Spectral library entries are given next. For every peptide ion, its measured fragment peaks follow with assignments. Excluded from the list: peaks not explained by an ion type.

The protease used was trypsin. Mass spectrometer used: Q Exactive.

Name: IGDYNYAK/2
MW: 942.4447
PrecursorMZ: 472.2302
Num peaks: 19
129.103 363 y_1-H2O
130.087 231 y_1-NH3
136.076 999 imm(Y)
143.118 112 a_2
147.113 349 y_1
171.113 91 b_2
200.140 503 y_2-H2O
218.150 297 y_2
286.140 46 b_3
336.118 121 internal GDY
349.151 76 internal NYA
381.214 381 y_3
393.139 97 internal DYN
441.175 80 internal YNY
450.161 134 internal GDYN
495.259 132 y_4
658.317 340 y_5
773.348 123 y_6
830.367 876 y_7
Match probability: 0.99

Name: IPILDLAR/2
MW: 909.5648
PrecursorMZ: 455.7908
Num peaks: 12
112.088 40 imm(R-NH3)
158.093 170 y_1-NH3
175.119 435 y_1
183.150 874 a_2
211.145 338 b_2
294.181 344 y_5^2
342.201 51 internal ILD
359.241 437 y_3
474.269 124 y_4
587.354 999 y_5
700.434 473 y_6
797.482 148 y_7
Match probability: 0.99

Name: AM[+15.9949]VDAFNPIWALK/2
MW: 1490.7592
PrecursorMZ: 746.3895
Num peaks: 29
120.082 632 imm(F)
129.102 208 y_1-H2O
130.087 182 y_1-NH3
147.113 260 y_1
155.082 343 b_2-CH4SO
159.092 251 imm(W)
219.080 999 b_2
254.151 87 b_3-CH4SO
260.198 202 y_2
286.141 61 internal VDA
318.149 77 b_3
325.188 153 internal NPI
331.235 207 y_3
334.143 69 internal DAF
362.140 85 internal M[+15.9949]VD
369.178 67 b_4-CH4SO
371.210 70 internal IWA
397.223 138 internal PIW
433.177 76 b_4
448.186 90 internal DAFN
468.262 350 internal PIWA
517.316 466 y_4
701.331 75 b_7-CH4SO
727.453 378 y_6
841.495 128 y_7
988.565 93 y_8
1059.600 109 y_9
1174.631 150 y_10
1273.697 125 y_11
Match probability: 0.99